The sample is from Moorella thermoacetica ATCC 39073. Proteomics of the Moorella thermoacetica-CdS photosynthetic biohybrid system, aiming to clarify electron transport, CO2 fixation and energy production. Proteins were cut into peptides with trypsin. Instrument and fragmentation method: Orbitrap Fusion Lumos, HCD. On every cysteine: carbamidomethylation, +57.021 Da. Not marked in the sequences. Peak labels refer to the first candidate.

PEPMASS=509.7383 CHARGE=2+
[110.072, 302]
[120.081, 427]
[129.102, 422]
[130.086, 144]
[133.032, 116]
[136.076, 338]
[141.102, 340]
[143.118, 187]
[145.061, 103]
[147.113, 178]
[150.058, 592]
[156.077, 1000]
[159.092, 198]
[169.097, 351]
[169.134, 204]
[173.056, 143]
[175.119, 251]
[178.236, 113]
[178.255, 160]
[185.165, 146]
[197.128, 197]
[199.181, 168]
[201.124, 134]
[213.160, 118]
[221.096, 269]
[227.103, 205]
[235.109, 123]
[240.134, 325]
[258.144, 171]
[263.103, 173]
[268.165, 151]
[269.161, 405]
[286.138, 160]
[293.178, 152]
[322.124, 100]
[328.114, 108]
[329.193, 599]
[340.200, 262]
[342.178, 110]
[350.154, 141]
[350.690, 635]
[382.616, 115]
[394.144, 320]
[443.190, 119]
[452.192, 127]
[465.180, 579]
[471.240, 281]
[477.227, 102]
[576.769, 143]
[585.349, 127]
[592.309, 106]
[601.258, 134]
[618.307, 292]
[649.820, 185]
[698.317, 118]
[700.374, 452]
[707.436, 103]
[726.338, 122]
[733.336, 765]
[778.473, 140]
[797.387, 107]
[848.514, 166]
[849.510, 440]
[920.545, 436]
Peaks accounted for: 110.072 [imm(H)] | 120.081 [imm(F)] | 145.061 [a2] | 156.077 [y1] | 173.056 [b2] | 258.144 [a3] | 269.161 [y2] | 286.138 [b3] | 340.200 [y3] | 350.154 [int(FMA)] | 394.144 [int(DFM)] | 465.180 [int(DFMA)] | 471.240 [y4] | 618.307 [y5] | 733.336 [y6]
Proposed peptides:
- DGIDFMAIH: almost certain
Modifications: none; Mass error: +3.0 ppm; Bond coverage: 7 of 8; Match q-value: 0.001; Cleavage: one end was not made by the enzyme; Order not fixed by the main ion series: D1-G2